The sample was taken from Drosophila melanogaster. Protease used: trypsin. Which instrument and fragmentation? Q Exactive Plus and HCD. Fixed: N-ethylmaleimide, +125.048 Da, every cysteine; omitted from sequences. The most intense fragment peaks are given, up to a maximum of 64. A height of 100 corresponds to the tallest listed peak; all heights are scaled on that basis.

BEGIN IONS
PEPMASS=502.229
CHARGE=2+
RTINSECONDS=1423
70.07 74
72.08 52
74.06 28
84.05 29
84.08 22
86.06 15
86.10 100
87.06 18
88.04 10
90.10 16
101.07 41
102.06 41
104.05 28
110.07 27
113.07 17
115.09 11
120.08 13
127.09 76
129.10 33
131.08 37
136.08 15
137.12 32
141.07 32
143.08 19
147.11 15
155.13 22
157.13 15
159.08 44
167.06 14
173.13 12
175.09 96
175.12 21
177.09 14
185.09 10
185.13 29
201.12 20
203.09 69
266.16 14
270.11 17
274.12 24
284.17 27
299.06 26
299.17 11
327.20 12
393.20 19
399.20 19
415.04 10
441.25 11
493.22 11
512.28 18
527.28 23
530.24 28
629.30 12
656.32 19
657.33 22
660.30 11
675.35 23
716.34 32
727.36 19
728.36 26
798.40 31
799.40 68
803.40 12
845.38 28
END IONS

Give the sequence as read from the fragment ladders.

Since the precursor at m/z 502.229 has charge 2+, its neutral mass is 1002.443 Da.

y series, C-terminal residue first, counted from water plus a proton (19.018):
y1 155.13: +136.11 = K(+8.01)
y2 284.17: +129.04 = E
y3 399.20: +115.03 = D
y4 530.24: +131.04 = M
y5 629.30: +99.06 = V
y6 716.34: +87.04 = S
y7 845.38: +129.04 = E
Remainder from the last y ion to MH+: 158.07 = a gap that may be A + S, or G + T (this step gives no order)

Combined: [158.07 Da]ESVMDEK[+8.0142]. These steps give only the mass of each gap.

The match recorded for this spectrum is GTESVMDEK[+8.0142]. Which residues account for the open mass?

GT accounts for the 158.07 gap (calc. 158.069).
The whole peptide comes to 1002.442 Da, against 1002.443 measured.

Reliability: firm, 99%
Fragment assignments: {"V immonium": 72.08, "b2": 159.08, "E immonium": 102.06, "a2": 131.08, "y1-H2O": 137.12, "y6": 716.34, "b2-H2O": 141.07, "E-H2O immonium": 84.05, "y4": 530.24, "y7": 845.38, "T immonium": 74.06, "M immonium": 104.05, "y2": 284.17, "y1": 155.13, "y3": 399.20, "b3-H2O": 270.11, "y2-H2O": 266.16, "y5": 629.30, "precursor-H2O++": 493.22, "D immonium": 88.04}